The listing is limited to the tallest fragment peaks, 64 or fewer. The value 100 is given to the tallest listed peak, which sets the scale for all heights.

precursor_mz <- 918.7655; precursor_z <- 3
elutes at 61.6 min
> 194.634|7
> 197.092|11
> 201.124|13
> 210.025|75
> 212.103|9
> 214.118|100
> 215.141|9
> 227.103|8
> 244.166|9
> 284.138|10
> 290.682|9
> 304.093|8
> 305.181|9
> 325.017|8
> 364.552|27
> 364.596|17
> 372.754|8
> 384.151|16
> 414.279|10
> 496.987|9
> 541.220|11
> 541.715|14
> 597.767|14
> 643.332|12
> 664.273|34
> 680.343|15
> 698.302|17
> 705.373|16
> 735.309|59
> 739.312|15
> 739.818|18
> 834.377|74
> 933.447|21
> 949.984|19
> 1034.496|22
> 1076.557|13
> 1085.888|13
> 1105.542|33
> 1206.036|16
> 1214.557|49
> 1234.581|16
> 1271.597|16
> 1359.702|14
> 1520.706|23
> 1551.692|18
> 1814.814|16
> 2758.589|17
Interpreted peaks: 664.273 = y_6, 735.309 = y_7 +A, 834.377 = y_8 +V, 933.447 = y_9 +V, 1034.496 = y_10 +T, 1105.542 = y_11 +A, 1234.581 = y_12 +E, 1814.814 = y_18, 1214.557 = y_24++, 214.118 = b_2 +VN, 1520.706 = b_15, 1206.036 = y_24-NH3++, 197.092 = b_2-NH3, 201.124 = internal-TV, 212.103 = internal-PN, 384.151 = internal-PNGD
Putative peptide: VNLPNGDMVGHTGDIEATVVACEAADR, probability 0.90
Chemical formula: C113H184N34O42S2; Precursor mass error: -0.1 ppm; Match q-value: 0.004; Precursor neutral mass: 2753.275 Da

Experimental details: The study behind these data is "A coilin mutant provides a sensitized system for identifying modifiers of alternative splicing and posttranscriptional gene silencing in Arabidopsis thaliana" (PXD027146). Species: Arabidopsis thaliana. Experimental condition: strain: Col-0; material: seedlings; time: 2 weeks old. Protease used: trypsin. Instrument: Q Exactive, HCD.